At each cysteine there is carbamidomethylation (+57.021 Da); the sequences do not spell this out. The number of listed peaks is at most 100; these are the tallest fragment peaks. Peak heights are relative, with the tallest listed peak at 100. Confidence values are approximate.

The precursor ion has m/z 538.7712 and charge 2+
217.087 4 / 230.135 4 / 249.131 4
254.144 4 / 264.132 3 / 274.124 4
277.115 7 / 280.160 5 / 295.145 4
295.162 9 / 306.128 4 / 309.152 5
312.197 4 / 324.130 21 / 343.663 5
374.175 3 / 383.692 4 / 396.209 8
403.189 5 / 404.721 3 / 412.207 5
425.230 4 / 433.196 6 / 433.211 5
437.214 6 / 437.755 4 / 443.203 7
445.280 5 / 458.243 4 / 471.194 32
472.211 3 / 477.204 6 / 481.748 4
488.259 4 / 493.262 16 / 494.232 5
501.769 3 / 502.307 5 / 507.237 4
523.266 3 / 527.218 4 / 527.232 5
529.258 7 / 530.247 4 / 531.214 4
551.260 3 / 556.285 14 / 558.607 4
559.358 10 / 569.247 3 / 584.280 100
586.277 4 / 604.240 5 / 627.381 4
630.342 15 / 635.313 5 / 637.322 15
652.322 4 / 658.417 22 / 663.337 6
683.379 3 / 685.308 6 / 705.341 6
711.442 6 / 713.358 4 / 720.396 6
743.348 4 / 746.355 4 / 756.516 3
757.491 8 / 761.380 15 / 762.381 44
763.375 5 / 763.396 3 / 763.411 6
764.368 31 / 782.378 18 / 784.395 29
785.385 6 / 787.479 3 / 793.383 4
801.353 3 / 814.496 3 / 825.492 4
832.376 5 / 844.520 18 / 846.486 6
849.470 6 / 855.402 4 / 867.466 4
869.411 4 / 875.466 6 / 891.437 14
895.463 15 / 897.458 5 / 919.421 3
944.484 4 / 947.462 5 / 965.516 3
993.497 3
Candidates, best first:
1) GHEFIPTLY | 0.99
Modifications: none
Precursor error: -5.6 ppm
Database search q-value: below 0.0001
Precursor neutral mass: 1075.528 Da
Cleavage: one end was not made by the enzyme
Labelled peaks: 295.162 -> y2, 324.130 -> b3, 396.209 -> y3, 443.203 -> a4, 471.194 -> b4, 493.262 -> y4, 530.247 -> parent-NH3++, 556.285 -> a5, 584.280 -> b5, 764.368 -> b7-H2O, 782.378 -> b7, 867.466 -> a8, 895.463 -> b8

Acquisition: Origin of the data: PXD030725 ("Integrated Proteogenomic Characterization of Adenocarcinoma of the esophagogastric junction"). The sample originates from Homo sapiens. Conditions of this sample: material: esophagogastric junction tissue. The digestion used trypsin. Mass spectrometer used: autoflex.